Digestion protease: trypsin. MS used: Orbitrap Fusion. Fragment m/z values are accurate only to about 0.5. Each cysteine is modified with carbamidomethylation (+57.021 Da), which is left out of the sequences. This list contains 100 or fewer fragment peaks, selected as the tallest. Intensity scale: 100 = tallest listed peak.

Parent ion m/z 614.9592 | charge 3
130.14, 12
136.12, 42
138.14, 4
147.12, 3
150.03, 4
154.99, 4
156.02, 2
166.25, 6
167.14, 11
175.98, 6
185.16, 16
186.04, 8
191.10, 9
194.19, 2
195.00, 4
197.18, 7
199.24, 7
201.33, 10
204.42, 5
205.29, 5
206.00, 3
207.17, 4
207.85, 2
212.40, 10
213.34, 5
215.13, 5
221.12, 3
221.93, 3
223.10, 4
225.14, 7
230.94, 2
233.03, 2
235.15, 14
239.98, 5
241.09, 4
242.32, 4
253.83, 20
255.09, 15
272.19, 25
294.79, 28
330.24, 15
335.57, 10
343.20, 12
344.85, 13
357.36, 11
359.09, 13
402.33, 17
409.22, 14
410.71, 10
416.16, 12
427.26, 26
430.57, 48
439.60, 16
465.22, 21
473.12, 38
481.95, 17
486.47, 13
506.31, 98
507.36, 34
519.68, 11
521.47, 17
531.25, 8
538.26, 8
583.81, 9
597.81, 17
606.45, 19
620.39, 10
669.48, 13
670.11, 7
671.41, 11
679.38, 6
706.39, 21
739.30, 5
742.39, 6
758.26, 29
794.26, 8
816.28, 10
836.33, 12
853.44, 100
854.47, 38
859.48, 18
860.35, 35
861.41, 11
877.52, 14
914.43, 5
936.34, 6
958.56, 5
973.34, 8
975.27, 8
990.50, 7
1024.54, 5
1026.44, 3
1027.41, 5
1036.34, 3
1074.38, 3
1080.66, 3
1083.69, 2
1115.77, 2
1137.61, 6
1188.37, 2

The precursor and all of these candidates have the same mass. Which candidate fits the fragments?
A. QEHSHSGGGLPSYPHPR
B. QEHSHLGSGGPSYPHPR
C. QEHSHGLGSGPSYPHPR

QEHSHSGGGLPSYPHPR, option A.

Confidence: 99%
Peak assignments:
m/z 136.12: imm(Y)
m/z 205.29: y(3)²⁺
m/z 253.83: y(4)²⁺
m/z 272.19: y(2)
m/z 409.22: y(3)
m/z 410.71: b(8)²⁺
m/z 427.26: y(7)²⁺
m/z 439.60: b(9)²⁺
m/z 465.22: b(4)-NH3
m/z 506.31: y(4)
m/z 507.36: y(4) iso1
m/z 669.48: b(13)²⁺ or y(5)
m/z 706.39: b(6)
m/z 853.44: y(7)
m/z 854.47: y(7) iso1
m/z 877.52: b(9)
m/z 990.50: b(10)
m/z 1080.66: y(10)
m/z 1137.61: y(11)